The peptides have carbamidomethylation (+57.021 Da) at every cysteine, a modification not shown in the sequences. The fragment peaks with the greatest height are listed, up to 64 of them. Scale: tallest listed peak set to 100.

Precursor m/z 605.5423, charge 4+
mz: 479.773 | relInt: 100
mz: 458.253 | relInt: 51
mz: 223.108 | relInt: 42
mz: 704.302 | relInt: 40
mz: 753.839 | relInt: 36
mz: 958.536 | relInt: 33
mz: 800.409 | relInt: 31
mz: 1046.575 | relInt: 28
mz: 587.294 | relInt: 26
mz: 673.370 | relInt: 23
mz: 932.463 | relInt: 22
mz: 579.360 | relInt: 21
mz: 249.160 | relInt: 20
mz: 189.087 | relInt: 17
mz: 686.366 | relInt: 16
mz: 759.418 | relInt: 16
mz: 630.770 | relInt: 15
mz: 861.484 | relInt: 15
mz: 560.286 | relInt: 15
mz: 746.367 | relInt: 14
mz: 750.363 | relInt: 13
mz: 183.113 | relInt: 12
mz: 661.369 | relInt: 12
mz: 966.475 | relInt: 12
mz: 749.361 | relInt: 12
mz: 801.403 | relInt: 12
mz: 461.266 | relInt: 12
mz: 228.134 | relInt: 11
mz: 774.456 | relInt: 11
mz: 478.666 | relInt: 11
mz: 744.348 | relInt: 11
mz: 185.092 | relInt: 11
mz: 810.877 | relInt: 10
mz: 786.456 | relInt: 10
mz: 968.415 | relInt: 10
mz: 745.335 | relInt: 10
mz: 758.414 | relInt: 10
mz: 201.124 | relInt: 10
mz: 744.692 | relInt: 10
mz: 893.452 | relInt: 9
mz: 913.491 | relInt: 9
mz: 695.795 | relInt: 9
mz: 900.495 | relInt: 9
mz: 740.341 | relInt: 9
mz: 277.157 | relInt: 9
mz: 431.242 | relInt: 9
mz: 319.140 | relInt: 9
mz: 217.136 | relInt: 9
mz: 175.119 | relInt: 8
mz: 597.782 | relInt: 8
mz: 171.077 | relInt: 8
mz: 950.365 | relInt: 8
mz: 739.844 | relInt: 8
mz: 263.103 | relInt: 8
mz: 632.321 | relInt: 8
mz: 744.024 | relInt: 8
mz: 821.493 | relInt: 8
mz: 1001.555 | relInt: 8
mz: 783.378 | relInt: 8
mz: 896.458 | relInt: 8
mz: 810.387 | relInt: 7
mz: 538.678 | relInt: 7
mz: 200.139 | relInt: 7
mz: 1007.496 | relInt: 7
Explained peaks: y1 (175.119); y3 (458.253); y4 (587.294); y5 (686.366); y6 (800.409); y7 (913.491); b11 2+ (630.770); b12 2+ (704.302); b13 2+ (753.839); b14 2+ (810.387); y6-NH3 (783.378); y7-NH3 (896.458); b3-H2O 2+ (171.077); b12-NH3 2+ (695.795); b13-NH3 2+ (745.335)
First choice: KDDQGKDQETDFVLNVEPWR
Estimated confidence: 0.90
Other contenders: none close
Modifications: none
Calculated mass: 2418.1452 Da
Precursor mass error: -2.1 ppm
Explained intensity: 28%
Backbone bonds with an ion: 8 of 19
Protein match: 3-isopropylmalate dehydratase (LEU1, P07264)
Protein positions: 594-613
Protein's organism: Saccharomyces cerevisiae
Measured neutral mass: 2418.140 Da
Order not shown by the fragments: K1-D11, P18-W19

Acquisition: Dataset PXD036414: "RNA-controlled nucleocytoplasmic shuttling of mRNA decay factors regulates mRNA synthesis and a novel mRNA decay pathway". Organism: Saccharomyces cerevisiae. Sample details: treatment: anti-FLAG pull-down (bait Xrn1-FLAG); extract: SDS-PAGE in-gel tryptic digest. Protease used: trypsin. Acquisition: HCD on Q Exactive.